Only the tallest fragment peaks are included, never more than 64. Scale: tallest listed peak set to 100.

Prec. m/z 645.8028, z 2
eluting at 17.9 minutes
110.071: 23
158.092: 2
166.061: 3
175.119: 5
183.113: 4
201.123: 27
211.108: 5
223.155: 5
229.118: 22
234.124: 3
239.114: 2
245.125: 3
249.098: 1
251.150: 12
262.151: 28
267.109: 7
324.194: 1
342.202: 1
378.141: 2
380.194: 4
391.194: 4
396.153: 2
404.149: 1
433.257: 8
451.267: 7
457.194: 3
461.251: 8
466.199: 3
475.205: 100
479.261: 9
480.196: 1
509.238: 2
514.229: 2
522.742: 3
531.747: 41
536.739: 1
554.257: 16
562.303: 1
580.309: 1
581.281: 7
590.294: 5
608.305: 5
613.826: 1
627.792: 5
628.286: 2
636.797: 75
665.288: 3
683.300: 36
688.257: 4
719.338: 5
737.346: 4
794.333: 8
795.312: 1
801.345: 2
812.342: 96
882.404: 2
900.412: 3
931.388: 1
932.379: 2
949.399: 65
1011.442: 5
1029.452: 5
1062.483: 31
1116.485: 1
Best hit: EVLHEEYESR (confidence 0.99)
Formula: C55H83N15O21
Theoretical neutral mass: 1289.5888 Da
Explained intensity: 94%
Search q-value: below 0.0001
From protein: Rhoptry neck protein 2 (RON2, B6KV60)
Protein positions: 207-216
Organism: Toxoplasma gondii
Precursor neutral mass: 1289.591 Da
Order not shown by the fragments: none
Labelled peaks: y7^2 at 475.205 | y6 at 812.342 | prec-H2O^2 at 636.797 | y7 at 949.399 | y8^2 at 531.747 | y5 at 683.300 | y8 at 1062.483 | y2 at 262.151 | a2 at 201.123 | imm H at 110.071 | b2 at 229.118 | y4 at 554.257 | int(LH) at 251.150 | b4 at 479.261 | y6-H2O at 794.333 | b4-H2O at 461.251 | y9^2 at 581.281 | int(HE) at 267.109 | a4 at 451.267 | b8 at 1029.452 | int(LH-CO) at 223.155 | b6-H2O at 719.338 | y1 at 175.119 | b5 at 608.305 | b8-H2O at 1011.442 | b2-H2O at 211.108 | b5-H2O at 590.294 | int(LHE) at 380.194 | b6 at 737.346 | y3 at 391.194 | y8-H2O^2 at 522.742 | y7-H2O^2 at 466.199 | y5-H2O at 665.288 | b7 at 900.412 | y2-NH3 at 245.125 | y7-NH3 at 932.379 | b7-H2O at 882.404 | int(HEE) at 396.153 | y1-NH3 at 158.092 | int(LHEE) at 509.238 | int(HE-CO) at 239.114 | int(HEE-H2O) at 378.141 | b9 at 1116.485 | a5 at 580.309 | b3 at 342.202 | y7-H2O at 931.388 | y6-NH3 at 795.312 | b3-H2O at 324.194 | int(HE-H2O) at 249.098

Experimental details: The sample was obtained from Toxoplasma gondii ME49. Sample conditions: strain: ME49; extract: in-gel tryptic digest. Protein cleavage by trypsin. What were the spectra measured on? Orbitrap Eclipse.